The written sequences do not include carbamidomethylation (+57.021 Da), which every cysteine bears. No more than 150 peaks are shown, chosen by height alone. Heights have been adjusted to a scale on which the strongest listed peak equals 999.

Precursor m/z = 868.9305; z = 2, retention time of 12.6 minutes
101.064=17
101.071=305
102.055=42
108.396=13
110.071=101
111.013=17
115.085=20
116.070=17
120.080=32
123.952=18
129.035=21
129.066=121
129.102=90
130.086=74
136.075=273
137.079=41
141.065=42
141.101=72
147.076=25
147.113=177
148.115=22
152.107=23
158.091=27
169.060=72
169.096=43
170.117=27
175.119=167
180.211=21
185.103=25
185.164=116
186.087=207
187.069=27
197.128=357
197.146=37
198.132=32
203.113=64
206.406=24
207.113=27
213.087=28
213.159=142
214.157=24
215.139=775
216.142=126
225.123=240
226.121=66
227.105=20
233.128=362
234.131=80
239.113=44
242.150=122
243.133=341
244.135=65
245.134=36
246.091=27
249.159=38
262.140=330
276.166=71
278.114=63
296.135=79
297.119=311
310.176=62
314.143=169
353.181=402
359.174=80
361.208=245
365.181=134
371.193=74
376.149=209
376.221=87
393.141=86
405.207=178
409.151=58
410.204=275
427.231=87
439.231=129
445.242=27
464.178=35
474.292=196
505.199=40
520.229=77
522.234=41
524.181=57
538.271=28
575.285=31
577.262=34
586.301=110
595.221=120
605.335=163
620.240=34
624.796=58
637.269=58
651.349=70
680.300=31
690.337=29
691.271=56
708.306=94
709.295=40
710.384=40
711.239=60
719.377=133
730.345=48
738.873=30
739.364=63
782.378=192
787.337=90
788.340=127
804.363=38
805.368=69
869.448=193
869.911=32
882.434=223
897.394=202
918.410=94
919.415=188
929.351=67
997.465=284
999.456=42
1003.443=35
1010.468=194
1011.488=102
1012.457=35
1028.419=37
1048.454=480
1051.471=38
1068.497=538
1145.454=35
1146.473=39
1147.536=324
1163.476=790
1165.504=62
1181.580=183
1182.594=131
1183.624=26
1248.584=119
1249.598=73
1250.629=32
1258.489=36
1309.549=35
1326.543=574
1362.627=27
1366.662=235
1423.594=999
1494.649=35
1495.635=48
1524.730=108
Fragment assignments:
Q immonium	101.071
a1+	102.055
y1-H2O+	129.102
y1-NH3+	130.086
Y immonium	136.075
Y immonium isotope	137.079
y1+	147.113
y1+ isotope	148.115
a2+	215.139
a2+ isotope	216.142
b2-H2O+	225.123
b2+	243.133
b2+ isotope	244.135
y2+	262.140
internal QGQ	314.143
b3-H2O+	353.181
internal NML	359.174
y3+	361.208
b3+	371.193
internal DYN	393.141
internal YNM	409.151
b4-H2O+	410.204
internal LQGQ	427.231
internal ADYN	464.178
y4+	474.292
internal YNML	522.234
internal DYNM	524.181
b5-H2O+	538.271
y5+	605.335
b6-H2O+	651.349
y6+	719.377
y13-H2O++	738.873
y13-NH3++	739.364
y7+	882.434
y8+	997.465
y9-NH3+	1051.471
y9+	1068.497
y10+	1181.580
y12+	1366.662
Likeliest peptide: ELQGQLADYNMLVDK (0.99)
Modified residues: none; Molecular formula: C75H121N19O26S; Theoretical neutral mass: 1735.8451 Da; Error: +0.8 ppm; Share of listed intensity explained: 38%; Bond coverage: 12 of 14; Order not shown by the fragments: E1-L2, G4-Q5

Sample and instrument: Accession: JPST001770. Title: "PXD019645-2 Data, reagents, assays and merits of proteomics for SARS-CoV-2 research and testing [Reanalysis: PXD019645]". Protease for the digest: trypsin. These spectra were measured on Orbitrap Fusion Lumos.